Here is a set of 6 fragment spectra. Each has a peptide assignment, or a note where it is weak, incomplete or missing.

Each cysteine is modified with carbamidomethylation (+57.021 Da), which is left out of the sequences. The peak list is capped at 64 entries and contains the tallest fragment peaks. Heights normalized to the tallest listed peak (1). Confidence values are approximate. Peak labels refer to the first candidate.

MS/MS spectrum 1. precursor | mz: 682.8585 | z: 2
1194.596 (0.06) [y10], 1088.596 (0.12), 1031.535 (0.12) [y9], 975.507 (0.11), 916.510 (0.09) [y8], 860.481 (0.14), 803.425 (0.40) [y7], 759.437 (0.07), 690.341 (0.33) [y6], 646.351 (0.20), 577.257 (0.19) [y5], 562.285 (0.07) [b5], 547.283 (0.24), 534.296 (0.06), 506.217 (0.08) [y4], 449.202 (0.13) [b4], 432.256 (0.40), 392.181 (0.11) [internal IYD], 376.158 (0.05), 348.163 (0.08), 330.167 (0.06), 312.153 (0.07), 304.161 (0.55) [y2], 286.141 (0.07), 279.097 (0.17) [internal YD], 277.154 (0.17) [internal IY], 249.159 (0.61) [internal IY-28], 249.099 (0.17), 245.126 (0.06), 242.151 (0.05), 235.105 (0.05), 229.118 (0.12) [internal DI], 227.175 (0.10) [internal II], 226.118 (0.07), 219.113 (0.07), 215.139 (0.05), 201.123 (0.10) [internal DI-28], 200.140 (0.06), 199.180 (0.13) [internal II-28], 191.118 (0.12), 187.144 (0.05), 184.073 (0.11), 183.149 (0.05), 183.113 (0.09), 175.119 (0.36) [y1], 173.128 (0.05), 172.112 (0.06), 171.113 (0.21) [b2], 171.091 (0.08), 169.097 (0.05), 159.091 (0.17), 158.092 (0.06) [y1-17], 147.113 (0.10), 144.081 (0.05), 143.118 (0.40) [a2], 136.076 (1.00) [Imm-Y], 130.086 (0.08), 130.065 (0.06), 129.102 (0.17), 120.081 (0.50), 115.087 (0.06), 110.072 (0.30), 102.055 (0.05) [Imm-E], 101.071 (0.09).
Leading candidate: GIYDIIIASDER - 99%
Mods: none
Chemical formula: C60H97N15O21
Calculated mass: 1363.6983 Da
Mass error: +3.0 ppm

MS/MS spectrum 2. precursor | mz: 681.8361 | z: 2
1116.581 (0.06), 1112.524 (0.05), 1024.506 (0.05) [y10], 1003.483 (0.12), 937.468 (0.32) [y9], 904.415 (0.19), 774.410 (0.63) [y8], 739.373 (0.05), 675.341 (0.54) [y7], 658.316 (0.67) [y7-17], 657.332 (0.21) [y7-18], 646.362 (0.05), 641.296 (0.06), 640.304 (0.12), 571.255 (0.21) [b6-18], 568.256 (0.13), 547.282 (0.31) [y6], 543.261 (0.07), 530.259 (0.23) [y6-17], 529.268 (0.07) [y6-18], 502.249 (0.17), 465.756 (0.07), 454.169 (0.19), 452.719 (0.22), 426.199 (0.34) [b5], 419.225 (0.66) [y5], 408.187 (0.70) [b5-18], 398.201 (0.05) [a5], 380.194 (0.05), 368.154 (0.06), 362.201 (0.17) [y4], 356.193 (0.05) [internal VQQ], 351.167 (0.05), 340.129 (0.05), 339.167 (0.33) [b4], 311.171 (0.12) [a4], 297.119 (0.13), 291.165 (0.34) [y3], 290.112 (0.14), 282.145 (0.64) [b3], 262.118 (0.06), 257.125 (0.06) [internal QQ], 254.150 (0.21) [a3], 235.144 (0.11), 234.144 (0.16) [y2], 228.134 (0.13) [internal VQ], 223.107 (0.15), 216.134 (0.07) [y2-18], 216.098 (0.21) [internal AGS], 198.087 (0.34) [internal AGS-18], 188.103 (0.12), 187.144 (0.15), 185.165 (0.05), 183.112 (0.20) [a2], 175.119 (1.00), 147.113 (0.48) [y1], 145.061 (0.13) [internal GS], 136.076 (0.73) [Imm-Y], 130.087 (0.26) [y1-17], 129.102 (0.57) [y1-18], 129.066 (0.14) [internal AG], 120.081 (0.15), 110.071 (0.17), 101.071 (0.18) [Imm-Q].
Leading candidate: (-17.03)-QVAGSYVQQGAGSK - 99%
Mods: cyclisation to pyroglutamate on the N-terminus
Chemical formula: C58H91N17O21
Calculated mass: 1361.6575 Da
Mass error: +0.1 ppm

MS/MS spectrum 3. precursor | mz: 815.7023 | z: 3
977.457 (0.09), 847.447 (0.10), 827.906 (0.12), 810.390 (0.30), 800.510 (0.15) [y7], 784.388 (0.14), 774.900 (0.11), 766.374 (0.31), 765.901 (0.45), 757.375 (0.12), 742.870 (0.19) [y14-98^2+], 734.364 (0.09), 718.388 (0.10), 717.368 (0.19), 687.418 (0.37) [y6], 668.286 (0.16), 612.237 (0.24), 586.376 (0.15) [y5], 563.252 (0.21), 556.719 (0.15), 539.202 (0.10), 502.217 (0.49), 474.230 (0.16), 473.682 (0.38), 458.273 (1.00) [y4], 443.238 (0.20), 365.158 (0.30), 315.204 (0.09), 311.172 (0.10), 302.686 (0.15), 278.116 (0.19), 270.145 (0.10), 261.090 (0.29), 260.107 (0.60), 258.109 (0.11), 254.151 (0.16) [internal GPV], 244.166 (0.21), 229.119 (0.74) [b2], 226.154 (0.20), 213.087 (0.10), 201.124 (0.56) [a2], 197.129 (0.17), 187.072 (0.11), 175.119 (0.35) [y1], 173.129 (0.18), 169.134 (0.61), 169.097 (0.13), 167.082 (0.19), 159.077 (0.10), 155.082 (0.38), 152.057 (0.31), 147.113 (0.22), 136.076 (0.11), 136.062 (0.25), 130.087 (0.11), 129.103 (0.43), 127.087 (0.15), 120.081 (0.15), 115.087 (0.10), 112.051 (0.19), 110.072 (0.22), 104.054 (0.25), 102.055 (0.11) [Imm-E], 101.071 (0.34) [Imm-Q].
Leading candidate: VELGPVS(+79.97)TGS(+79.97)DADEQITKPVSR - 65% or VELGPVST(+79.97)GS(+79.97)DADEQITKPVSR - 15%
The site of the modification is ambiguous.

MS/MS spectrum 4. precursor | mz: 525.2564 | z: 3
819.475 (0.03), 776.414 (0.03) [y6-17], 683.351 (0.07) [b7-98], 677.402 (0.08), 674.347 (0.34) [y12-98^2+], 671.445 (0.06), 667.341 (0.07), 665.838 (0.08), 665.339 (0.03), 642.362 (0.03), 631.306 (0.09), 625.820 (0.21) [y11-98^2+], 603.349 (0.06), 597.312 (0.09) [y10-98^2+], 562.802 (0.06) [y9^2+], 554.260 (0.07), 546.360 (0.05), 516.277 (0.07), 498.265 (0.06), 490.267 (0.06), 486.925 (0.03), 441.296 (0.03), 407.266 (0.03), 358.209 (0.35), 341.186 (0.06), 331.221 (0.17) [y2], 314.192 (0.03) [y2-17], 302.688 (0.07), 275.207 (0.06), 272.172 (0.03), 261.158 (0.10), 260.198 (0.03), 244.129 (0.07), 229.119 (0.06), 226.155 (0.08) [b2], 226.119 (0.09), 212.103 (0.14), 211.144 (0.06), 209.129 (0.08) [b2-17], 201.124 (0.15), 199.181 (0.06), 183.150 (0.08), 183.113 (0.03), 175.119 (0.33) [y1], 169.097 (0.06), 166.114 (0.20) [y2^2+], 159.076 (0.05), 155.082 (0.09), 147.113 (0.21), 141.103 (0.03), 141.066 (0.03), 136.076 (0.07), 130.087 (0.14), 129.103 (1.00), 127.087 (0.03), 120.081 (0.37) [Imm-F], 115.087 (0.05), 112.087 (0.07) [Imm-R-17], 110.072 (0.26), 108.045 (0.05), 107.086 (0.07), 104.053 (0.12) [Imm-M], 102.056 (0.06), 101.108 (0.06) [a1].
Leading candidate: KPGS(+79.97)MSLSFLDRR - 90% or KPGSMS(+79.97)LSFLDRR - 5%
The site of the modification is ambiguous.
Mods: phosphorylation on S4
Chemical formula: C64H109N20O22PS
Calculated mass: 1572.7484 Da
Mass error: -0.6 ppm

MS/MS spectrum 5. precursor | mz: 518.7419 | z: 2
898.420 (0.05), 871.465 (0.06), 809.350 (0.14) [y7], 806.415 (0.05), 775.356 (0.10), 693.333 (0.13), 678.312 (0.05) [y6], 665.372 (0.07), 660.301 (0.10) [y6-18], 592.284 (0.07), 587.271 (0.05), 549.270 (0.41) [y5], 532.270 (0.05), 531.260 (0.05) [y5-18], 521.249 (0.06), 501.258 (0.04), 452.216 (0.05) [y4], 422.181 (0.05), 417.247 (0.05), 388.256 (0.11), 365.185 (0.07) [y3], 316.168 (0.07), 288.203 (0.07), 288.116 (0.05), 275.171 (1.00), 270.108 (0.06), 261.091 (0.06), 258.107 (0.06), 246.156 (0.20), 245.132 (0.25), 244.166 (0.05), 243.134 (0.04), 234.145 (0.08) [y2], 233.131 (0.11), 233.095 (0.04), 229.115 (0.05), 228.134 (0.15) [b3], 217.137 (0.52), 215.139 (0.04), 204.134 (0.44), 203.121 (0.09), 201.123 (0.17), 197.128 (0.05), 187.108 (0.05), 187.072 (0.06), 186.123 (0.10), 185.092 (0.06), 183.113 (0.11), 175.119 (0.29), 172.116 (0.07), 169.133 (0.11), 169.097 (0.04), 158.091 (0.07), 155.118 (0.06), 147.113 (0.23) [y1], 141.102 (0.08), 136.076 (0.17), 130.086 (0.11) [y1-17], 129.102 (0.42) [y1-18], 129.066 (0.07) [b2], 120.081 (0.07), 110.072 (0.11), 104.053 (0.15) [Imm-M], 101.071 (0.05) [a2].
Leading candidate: AGVMEPSMSK - 99%
Mods: none
Chemical formula: C42H73N11O15S2
Calculated mass: 1035.4729 Da
Mass error: -3.5 ppm

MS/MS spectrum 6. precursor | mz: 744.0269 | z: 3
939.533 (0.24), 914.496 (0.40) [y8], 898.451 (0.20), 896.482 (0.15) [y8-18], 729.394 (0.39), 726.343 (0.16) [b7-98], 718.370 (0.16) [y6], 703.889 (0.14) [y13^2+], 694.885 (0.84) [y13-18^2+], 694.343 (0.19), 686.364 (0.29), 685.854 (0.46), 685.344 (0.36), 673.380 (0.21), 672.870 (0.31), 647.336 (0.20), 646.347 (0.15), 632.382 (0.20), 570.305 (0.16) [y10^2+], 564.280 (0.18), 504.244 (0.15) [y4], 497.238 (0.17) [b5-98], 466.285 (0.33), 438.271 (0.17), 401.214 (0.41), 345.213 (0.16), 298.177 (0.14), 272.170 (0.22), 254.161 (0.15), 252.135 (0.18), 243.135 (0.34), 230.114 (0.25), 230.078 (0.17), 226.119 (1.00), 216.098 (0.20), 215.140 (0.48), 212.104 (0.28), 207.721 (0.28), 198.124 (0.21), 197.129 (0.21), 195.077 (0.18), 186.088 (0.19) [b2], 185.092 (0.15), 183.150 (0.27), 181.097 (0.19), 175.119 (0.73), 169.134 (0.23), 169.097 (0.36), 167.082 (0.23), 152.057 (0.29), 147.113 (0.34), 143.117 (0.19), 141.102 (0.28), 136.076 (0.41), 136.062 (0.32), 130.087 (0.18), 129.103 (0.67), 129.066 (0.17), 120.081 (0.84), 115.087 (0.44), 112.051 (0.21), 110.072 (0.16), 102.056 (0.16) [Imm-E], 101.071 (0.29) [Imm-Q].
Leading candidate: GQDT(+79.97)ITQVPAPQPVTLNEKN - 65% or GQDTIT(+79.97)QVPAPQPVTLNEKN - 25%
The site of the modification is ambiguous.

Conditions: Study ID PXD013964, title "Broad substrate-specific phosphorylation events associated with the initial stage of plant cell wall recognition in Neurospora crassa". Organism of origin: Neurospora crassa. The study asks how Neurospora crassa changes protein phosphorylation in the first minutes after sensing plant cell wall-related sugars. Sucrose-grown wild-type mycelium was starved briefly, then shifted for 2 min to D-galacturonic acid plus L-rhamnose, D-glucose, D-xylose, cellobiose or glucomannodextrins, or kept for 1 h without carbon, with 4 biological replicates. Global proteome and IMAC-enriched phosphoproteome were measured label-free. Protein cleavage by trypsin. The mass spectrometer was Q Exactive.